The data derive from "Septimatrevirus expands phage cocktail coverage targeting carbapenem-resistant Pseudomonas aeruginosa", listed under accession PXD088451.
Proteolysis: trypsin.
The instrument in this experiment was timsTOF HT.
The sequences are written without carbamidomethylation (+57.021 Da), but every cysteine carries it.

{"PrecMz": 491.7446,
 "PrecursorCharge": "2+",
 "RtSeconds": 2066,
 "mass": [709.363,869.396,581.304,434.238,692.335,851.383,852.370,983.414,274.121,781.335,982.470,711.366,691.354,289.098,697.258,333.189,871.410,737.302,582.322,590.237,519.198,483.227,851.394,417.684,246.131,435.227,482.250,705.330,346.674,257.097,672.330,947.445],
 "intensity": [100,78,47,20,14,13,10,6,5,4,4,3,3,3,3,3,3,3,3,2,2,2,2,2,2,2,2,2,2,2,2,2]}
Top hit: ICQFTASR (prob. 99%)
Modifications: only the fixed ones
Elemental formula: C41H67N13O13S
Error: +4.5 ppm
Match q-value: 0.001
Protein match: Tail fiber protein (A0A6M4B9N9)
Location: 10-17
Peptide ends: one end was not made by the enzyme
Order not fixed by the main ion series: A6-R8
Annotated peaks:
- a2, 246.131
- b2, 274.121
- int(CQ), 289.098
- y3, 333.189
- y6-NH3 2+, 346.674
- y4, 434.238
- precursor-NH3 2+, 483.227
- y5, 581.304
- y6-H2O, 691.354
- y6-NH3, 692.335
- y6, 709.363
- y7-H2O, 851.383
- y7-NH3, 852.370
- y7, 869.396